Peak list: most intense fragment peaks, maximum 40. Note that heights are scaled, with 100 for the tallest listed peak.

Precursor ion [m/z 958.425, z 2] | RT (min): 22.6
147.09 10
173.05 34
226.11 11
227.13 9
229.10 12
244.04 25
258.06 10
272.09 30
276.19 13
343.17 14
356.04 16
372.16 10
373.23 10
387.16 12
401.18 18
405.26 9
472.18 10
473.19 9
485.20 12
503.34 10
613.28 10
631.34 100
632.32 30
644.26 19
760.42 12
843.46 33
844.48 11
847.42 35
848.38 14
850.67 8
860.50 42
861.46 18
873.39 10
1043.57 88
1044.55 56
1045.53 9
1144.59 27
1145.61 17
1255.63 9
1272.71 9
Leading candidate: (+43.01)-EVENEQTPVSEPEEEK
Estimated probability: 90%
Molecular formula: C78H122N20O36 | Monoisotopic mass: 1914.8331 Da | Explained intensity: 71% | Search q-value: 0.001 | Stretches of unproven order: N4-E5, P8-V9, P12-E13
What each peak is: {"147.09": "y1", "276.19": "y2", "405.26": "y3", "631.34": "y5", "760.42": "y6", "847.42": "y7", "1043.57": "y9", "1144.59": "y10", "1272.71": "y11", "173.05": "b1", "272.09": "b2", "401.18": "b3", "644.26": "b5", "873.39": "b7", "387.16": "y3-18", "613.28": "y5-18", "1255.63": "y11-17", "244.04": "a2", "373.23": "a3", "632.32": "y5 isotope", "848.38": "y7 isotope", "1044.55": "y9 isotope", "1145.61": "y10 isotope"}

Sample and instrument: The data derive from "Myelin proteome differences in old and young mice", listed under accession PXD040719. Organism(s): Mus musculus. Sample details: strain: C57BL/6J; material: sciatic nerve myelin fraction (pooled nerves); extract: myelin isolated by sucrose gradient ultracentrifugation. Digest: trypsin. Measured on Orbitrap Fusion Lumos (HCD). MS2 resolution: low (0.5 m/z tolerance).